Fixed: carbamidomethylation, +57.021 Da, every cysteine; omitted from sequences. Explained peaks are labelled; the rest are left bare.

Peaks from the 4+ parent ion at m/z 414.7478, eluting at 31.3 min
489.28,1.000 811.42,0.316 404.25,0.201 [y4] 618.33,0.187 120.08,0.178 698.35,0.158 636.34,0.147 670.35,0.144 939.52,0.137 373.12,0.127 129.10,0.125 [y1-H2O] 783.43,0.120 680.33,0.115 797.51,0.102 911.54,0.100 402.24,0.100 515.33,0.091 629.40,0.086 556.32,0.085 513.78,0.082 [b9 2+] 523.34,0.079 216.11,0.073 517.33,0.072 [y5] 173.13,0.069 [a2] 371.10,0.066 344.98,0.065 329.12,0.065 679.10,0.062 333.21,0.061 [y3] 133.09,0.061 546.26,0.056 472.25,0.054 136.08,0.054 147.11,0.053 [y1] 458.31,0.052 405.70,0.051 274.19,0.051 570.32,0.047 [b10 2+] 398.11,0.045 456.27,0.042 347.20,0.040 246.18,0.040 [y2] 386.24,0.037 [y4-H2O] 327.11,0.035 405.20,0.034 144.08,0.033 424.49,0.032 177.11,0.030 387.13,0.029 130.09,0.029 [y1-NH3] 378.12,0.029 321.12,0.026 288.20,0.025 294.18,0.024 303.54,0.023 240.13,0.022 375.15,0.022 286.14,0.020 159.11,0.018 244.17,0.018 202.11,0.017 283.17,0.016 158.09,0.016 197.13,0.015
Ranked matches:
1. SIKPLDRDTLLASVK, 0.90
Modified residues: none
Chemical formula: C73H130N20O23
Share of listed intensity explained: 15%
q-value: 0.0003
Order taken from the database: S1-T9

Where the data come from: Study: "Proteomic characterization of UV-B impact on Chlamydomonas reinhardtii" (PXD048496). The sample material stems from Chlamydomonas reinhardtii. The sample: material: cells, membrane-enriched pellet; treatment: UV-B; time: 16 h; medium: High Salt Medium. Digestion of the proteins employed trypsin. Recorded on Q Exactive HF.